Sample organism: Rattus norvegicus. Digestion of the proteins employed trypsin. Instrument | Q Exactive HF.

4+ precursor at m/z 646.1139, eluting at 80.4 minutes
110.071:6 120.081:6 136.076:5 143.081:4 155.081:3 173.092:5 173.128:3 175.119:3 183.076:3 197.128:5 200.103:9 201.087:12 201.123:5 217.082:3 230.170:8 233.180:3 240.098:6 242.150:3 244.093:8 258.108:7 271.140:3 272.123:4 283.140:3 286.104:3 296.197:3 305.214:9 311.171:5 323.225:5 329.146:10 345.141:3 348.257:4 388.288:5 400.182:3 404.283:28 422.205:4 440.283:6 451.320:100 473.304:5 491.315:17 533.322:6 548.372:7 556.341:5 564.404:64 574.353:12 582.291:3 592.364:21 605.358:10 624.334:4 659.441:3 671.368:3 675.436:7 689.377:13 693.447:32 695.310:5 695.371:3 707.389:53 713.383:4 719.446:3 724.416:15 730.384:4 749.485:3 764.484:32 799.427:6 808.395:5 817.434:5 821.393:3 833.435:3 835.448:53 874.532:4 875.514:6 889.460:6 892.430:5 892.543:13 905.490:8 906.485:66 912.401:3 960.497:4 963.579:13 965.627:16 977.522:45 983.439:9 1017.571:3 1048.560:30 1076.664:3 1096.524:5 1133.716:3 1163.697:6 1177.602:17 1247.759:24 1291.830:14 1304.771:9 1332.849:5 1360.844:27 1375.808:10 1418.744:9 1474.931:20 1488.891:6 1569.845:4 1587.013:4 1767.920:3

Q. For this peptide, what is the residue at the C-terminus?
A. K, lysine.

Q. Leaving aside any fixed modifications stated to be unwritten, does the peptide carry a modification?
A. Yes, it carries a TMTpro tag on the N-terminus and a TMTpro tag on K19.

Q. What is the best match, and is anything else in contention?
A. (tmtpro)-VSTDQAAAEQLSLAQAELK(tmtpro) (confident)

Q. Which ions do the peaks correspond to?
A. 143.081 [internal-AA] | 173.092 [internal-AE-CO] | 173.128 [internal-LS-CO] | 183.076 [internal-AE-H2O] | 200.103 [internal-QA] | 201.087 [internal-AE] | 201.123 [internal-LS] | 217.082 [internal-TD] | 240.098 [internal-EQ-H2O] | 242.150 [internal-QL] | 244.093 [internal-DQ] | 258.108 [internal-EQ] | 271.140 [internal-QAA] | 272.123 [internal-AAE] | 305.214 [cleaved tag] | 329.146 [internal-AEQ] | 345.141 [internal-TDQ] | 400.182 [internal-AAEQ] | 404.283 [b1] | 451.320 [y1] | 473.304 [b2-H2O] | 491.315 [b2] | 564.404 [y2] | 574.353 [b3-H2O] | 592.364 [b3] | 675.436 [y3-H2O] | 689.377 [b4-H2O] | 693.447 [y3] | 707.389 [b4] | 764.484 [y4] | 817.434 [b5-H2O] | 835.448 [b5] | 874.532 [y5-H2O] | 875.514 [y5-NH3] | 889.460 [b6-NH3] | 892.543 [y5] | 906.485 [b6] | 960.497 [b7-NH3] | 963.579 [y6] | 977.522 [b7] | 1048.560 [b8] | 1076.664 [y7] | 1163.697 [y8] | 1177.602 [b9] | 1418.744 [b11]